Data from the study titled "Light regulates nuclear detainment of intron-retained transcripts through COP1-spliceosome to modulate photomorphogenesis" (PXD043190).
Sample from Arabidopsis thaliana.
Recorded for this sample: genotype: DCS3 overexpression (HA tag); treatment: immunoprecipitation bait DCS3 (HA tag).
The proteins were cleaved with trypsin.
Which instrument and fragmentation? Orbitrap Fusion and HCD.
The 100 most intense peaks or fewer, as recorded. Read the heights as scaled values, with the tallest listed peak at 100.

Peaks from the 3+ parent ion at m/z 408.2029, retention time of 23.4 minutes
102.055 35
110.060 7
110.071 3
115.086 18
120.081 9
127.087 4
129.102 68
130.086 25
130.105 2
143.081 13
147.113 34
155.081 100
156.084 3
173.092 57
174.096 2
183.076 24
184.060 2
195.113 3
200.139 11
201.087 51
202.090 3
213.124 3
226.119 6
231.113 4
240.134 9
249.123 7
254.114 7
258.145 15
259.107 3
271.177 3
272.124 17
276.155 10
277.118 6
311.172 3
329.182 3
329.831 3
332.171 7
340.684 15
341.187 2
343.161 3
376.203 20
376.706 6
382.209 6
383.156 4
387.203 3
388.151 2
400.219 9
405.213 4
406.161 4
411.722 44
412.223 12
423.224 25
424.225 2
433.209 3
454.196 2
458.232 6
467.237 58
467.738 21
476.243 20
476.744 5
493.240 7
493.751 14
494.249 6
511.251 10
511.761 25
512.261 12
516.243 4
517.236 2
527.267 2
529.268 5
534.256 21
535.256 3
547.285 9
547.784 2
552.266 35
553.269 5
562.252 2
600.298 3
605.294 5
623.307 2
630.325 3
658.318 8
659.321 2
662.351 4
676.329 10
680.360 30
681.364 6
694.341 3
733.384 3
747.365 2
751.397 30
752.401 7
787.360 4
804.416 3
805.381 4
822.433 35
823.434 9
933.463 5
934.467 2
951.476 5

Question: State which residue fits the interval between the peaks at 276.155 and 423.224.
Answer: Gap 147.069: phenylalanine (F), residue mass 147.068.

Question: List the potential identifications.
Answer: EAAEAAKEFEK (0.99)

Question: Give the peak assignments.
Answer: 102.055 a1; 115.086 int. AA-CO; 120.081 F immonium; 129.102 y1-H2O; 130.086 y1-NH3; 130.105 y1-H2O isotope; 143.081 int. AA; 147.113 y1; 173.092 a2; 174.096 a2 isotope; 183.076 b2-H2O; 200.139 int. AK; 201.087 b2; 202.090 b2 isotope; 249.123 int. EF-CO; 254.114 b3-H2O; 258.145 y2-H2O; 259.107 int. EF-H2O; 271.177 int. AAK; 272.124 b3; 276.155 y2; 277.118 int. EF; 311.172 int. AKE-H2O; 329.182 int. AKE; 332.171 y5-NH3++; 340.684 y5++; 341.187 y5++ isotope; 343.161 int. AAEA; 376.203 y6++; 376.706 y6++ isotope; 383.156 b4-H2O; 388.151 int. EFE-H2O; 400.219 int. EAAK; 405.213 y3-H2O; 406.161 int. EFE; 411.722 y7++; 412.223 y7++ isotope; 423.224 y3; 424.225 y3 isotope; 454.196 b5-H2O; 467.237 y8-H2O++; 467.738 y8-H2O++ isotope; 476.243 y8++; 476.744 y8++ isotope; 511.761 y9++; 512.261 y9++ isotope; 534.256 y4-H2O; 535.256 y4-H2O isotope; 547.285 y10++; 547.784 y10++ isotope; 552.266 y4; 553.269 y4 isotope; 662.351 y5-H2O; 680.360 y5; 681.364 y5 isotope; 733.384 y6-H2O; 751.397 y6; 752.401 y6 isotope; 822.433 y7; 823.434 y7 isotope; 933.463 y8-H2O; 934.467 y8-H2O isotope; 951.476 y8

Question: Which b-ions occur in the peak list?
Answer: b2 and b3.

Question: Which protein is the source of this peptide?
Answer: Protein PLASTID TRANSCRIPTIONALLY ACTIVE 16, chloroplastic (PTAC16, Q9STF2), residues 371 to 381 (not unique: other genes encoding it, 1).